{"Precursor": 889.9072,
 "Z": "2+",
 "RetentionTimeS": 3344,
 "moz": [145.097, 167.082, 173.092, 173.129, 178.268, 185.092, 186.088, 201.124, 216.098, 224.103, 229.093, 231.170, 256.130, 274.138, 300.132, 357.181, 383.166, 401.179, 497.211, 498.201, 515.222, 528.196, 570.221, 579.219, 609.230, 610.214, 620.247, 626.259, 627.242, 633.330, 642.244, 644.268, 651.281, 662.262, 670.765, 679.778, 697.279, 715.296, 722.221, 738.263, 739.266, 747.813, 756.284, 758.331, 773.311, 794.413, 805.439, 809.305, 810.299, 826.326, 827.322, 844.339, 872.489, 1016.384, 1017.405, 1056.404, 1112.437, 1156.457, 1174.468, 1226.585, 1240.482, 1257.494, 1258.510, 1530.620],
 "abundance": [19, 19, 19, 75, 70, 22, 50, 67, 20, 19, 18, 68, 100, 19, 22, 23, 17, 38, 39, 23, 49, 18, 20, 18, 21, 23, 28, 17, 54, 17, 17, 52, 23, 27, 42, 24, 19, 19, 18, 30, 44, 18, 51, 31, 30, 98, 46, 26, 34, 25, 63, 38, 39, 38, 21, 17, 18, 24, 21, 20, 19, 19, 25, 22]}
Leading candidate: ANNTNEEAGDGTTTATVL
Est. probability: 99%
Chemical formula: C70H115N21O33 | Matched intensity: 43% | Cleavages seen: 10 of 17 | Protein: 60 kDa heat shock protein, mitochondrial (HSPD1, P10809) | Protein's organism: Homo sapiens | Precursor neutral mass: 1777.800 Da
What each peak is:
ion	m/z
y2	231.170
b2	186.088
b3	300.132
b4	401.179
b5	515.222
b6	644.268
b7	773.311
b8	844.339
b10	1016.384
b12	1174.468
b4-H2O	383.166
b5-H2O	497.211
b5-NH3	498.201
b6-H2O	626.259
b6-NH3	627.242
b7-NH3	756.284
b8-H2O	826.326
b8-NH3	827.322
b11-NH3	1056.404
b12-H2O	1156.457
b13-H2O	1257.494
b16-H2O	1530.620
internal-TTA-H2O	256.130
internal-TTA	274.138

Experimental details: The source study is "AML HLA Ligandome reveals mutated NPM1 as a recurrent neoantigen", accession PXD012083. Organism(s): Homo sapiens. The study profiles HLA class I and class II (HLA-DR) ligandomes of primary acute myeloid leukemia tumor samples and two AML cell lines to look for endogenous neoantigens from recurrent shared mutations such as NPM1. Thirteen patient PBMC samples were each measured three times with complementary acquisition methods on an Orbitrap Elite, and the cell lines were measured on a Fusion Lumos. Conditions of this sample: clinical group: acute myeloid leukemia; extract: HLA-bound peptides (immunoprecipitation). Was there a digestion step? No, the peptides were measured without protease treatment. Tandem mass spectra were obtained by HCD.